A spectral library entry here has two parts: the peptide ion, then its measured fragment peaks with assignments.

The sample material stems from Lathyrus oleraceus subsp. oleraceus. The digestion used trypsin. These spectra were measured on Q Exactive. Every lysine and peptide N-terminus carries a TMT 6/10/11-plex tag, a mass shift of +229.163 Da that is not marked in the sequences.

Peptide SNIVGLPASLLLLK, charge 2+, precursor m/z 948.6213
120.081: 83
169.097: 59 (int. PA)
173.150: 57
186.153: 57
188.159: 53
230.170: 722 (tag ion)
238.118: 75 (int. PAS-H2O)
248.181: 54
253.248: 999
255.253: 894
256.129: 104 (int. PAS)
257.261: 707
259.266: 371
289.207: 68 (a1)
317.202: 135 (b1)
351.203: 103
369.213: 107 (int. LPAS)
376.275: 383 (y1)
403.251: 114 (a2)
413.235: 55 (b2-H2O)
431.245: 557 (b2)
454.302: 47
482.298: 121 (int. PASLL)
489.360: 286 (y2)
516.334: 535 (a3)
544.329: 488 (b3)
595.381: 71 (int. PASLLL)
600.330: 92
602.443: 204 (y3)
643.397: 359 (b4)
700.419: 802 (b5)
715.527: 155 (y4)
741.471: 63
785.508: 227 (a6)
813.504: 472 (b6)
915.643: 55 (y6)
1083.735: 352 (y8)
1184.615: 52
1253.842: 71 (y10)
1895.226: 161
Conf.: 99%

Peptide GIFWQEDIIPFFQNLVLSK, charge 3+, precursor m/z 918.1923
110.071: 67
120.081: 203 (imm F)
159.092: 111 (imm W)
217.133: 257 (int. PF-CO)
230.170: 363 (tag ion)
235.119: 66
245.128: 275 (int. PF)
253.248: 495
255.254: 411
257.261: 336
259.268: 210
276.134: 67 (int. FQ)
287.192: 90 (b1)
367.215: 56
372.281: 149 (a2)
376.275: 291 (y1)
390.176: 47 (int. FQN)
392.196: 83 (int. PFF)
400.275: 248 (b2)
463.308: 363 (y2)
489.360: 54
519.350: 48 (a3)
520.255: 67 (int. PFFQ)
546.290: 90
547.344: 523 (b3)
576.392: 402 (y3)
675.460: 293 (y4)
693.358: 164
705.426: 96 (a4)
733.424: 227 (b4)
747.380: 48 (int. PFFQNL)
788.542: 79 (y5)
792.426: 204
861.481: 195 (b5)
902.587: 99 (y6)
990.522: 94 (b6)
1026.539: 73
1105.552: 999 (b7)
1218.639: 240 (b8)
1331.721: 90 (b9)
Conf.: 99%